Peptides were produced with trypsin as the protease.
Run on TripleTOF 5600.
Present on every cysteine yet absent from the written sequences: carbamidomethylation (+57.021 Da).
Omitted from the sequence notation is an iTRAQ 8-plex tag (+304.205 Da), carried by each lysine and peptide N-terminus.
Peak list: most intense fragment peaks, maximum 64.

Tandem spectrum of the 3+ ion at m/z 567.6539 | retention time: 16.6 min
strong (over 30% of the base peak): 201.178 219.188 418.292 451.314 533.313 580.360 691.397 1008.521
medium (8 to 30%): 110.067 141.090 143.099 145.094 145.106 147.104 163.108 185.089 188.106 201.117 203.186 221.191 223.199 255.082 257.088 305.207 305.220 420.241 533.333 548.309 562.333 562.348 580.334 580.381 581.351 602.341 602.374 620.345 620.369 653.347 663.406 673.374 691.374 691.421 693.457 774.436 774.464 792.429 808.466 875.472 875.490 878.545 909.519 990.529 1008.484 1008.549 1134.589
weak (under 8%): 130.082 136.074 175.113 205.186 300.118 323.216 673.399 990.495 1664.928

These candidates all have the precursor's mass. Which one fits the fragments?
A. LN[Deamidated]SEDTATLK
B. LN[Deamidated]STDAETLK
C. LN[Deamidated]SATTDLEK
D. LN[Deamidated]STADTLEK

C, i.e. LN[Deamidated]SATTDLEK. Ion matches (b and y): 4 for A, 4 for B, 11 for C and 9 for D.

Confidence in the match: 99%
Assignments:
- y(1), 451.314
- y(2), 580.360
- y(3), 693.457
- y(4), 808.466
- y(5), 909.519
- b(1), 418.292
- b(2), 533.333
- b(3), 620.345
- b(4), 691.397
- b(5), 792.429
- b(7), 1008.521
- y(2)-H2O, 562.348
- b(3)-H2O, 602.341
- b(4)-H2O, 673.374
- b(5)-H2O, 774.436
- b(6)-H2O, 875.472
- b(7)-H2O, 990.495